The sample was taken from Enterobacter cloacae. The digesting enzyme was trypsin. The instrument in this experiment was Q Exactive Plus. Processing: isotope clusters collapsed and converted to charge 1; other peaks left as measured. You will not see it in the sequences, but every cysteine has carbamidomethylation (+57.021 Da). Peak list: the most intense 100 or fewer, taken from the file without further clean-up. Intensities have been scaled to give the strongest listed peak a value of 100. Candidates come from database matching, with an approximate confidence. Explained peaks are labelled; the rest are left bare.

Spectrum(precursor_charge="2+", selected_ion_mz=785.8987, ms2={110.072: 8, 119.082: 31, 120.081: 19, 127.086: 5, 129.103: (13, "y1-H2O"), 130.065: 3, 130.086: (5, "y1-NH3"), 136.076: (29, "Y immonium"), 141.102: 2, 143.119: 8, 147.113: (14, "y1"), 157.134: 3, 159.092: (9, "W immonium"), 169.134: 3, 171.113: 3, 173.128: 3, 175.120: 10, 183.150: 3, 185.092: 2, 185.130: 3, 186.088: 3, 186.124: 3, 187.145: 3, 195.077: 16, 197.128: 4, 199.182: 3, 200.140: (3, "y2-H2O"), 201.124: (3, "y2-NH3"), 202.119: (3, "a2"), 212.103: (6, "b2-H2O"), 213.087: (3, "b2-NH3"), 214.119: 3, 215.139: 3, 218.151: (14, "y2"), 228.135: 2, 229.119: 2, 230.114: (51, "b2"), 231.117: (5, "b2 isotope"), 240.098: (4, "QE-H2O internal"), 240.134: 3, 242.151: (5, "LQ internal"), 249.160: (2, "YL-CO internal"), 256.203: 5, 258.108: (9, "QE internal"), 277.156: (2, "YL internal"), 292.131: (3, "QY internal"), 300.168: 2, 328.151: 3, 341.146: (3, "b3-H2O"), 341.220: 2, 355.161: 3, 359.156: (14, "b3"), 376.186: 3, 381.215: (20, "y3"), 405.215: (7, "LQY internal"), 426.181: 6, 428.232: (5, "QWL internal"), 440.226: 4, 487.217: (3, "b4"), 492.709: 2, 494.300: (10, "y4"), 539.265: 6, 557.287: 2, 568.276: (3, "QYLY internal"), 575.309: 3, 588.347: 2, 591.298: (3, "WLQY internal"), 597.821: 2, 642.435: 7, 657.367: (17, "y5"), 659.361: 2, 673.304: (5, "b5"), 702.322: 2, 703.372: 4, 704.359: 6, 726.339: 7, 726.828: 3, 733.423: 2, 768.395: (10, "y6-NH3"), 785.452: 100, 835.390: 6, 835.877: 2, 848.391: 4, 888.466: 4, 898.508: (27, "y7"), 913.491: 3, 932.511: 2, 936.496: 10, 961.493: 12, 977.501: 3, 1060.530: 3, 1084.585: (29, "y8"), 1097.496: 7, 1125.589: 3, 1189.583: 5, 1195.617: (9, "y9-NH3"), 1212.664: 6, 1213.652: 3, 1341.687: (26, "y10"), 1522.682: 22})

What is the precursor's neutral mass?
1569.783 Da, which is the difference m/z − 1.00728 multiplied by 2.

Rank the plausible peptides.
TQEQWLQYLYAK (99%)

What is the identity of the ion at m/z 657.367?
Peak at m/z 657.367, assigned y5: the last 5 residues (YLYAK), charge 1+.